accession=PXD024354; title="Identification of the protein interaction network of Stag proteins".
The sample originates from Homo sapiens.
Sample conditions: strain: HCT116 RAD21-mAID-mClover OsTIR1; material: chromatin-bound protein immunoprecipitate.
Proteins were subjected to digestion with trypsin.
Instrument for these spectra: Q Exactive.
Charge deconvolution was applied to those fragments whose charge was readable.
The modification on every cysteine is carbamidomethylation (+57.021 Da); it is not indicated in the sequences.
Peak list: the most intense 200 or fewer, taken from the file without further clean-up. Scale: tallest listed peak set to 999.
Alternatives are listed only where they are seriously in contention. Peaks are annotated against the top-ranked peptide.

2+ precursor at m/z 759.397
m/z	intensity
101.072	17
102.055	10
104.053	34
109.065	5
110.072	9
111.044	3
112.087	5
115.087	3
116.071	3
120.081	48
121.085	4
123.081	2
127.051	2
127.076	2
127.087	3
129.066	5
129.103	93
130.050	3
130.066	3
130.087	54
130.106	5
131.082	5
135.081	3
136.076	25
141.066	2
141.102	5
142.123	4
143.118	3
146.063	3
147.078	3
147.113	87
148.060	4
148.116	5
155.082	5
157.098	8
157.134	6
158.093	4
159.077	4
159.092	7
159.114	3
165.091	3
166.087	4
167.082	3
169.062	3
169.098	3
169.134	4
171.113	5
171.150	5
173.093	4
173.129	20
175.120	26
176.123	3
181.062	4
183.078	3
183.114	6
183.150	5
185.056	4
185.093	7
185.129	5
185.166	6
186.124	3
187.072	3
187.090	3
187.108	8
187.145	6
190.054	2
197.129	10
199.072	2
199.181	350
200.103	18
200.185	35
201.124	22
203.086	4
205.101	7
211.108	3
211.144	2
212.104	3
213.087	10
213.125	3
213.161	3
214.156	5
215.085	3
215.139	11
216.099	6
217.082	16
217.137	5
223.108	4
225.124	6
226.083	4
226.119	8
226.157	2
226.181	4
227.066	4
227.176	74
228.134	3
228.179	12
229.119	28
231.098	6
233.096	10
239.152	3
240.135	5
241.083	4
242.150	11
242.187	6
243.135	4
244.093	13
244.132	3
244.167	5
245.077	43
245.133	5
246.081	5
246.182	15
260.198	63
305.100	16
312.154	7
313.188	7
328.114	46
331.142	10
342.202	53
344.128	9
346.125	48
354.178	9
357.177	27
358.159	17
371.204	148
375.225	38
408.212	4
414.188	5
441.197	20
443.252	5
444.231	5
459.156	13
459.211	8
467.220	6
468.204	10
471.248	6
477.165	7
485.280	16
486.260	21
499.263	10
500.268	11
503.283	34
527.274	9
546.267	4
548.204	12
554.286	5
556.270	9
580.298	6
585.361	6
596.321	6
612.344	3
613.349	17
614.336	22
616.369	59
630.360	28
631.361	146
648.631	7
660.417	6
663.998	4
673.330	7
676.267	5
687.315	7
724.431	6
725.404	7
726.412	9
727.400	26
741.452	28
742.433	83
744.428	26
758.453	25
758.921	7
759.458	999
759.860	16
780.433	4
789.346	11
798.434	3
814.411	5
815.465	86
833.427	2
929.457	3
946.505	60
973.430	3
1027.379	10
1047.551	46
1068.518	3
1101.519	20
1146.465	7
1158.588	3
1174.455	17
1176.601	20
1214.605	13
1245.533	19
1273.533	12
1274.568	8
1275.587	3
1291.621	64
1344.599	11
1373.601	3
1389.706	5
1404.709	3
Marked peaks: imm. Q 101.072; imm. E 102.055; imm. M 104.053; y1-H2O+ 129.103; y1-NH3+ 130.087; y1+ 147.113; y1+ isotope 148.116; a2+ 199.181; internal AQ 200.103; a2+ isotope 200.185; internal ID-CO 201.124; internal MA 203.086; internal TM-CO 205.101; internal ET-H2O 213.087; internal QL-CO 214.156; internal TM-H2O 215.085; internal QD-CO 216.099; internal DE-CO 217.082; internal DE-H2O 227.066; b2+ 227.176; b2+ isotope 228.179; internal ID 229.119; internal ET 231.098; internal TM 233.096; internal QL 242.150; y2-H2O+ 242.187; internal QD 244.093; internal DE 245.077; internal DE isotope 246.081; y2+ 260.198; internal AQL 313.188; internal DET-H2O 328.114; internal MAQ 331.142; b3+ 342.202; internal DET 346.125; internal LQD 357.177; internal IDE 358.159; y3+ 375.225; a4+ 443.252; internal MAQL 444.231; internal IDET 459.211; b4+ 471.248; internal DETM 477.165; y4-NH3+ 486.260; y4+ 503.283; b5-H2O+ 554.286; y5+ 616.369; y6-H2O+ 726.412; y6-NH3+ 727.400; y6+ 744.428; y7-NH3+ 798.434; y7+ 815.465; y8+ 946.505; y9+ 1047.551; y10-H2O+ 1158.588; y10+ 1176.601; y11+ 1291.621; y12+ 1404.709
Proposed sequence: IIDETMAQLQDLK
Posterior probability: 0.99
Other contenders: -
Modified residues: none
Molecular formula: C65H112N16O23S
Theoretical neutral mass: 1516.7807 Da
Matched intensity: 43%
Backbone bonds with an ion: 12 of 12
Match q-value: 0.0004
Species: Homo sapiens
Order taken from the database: none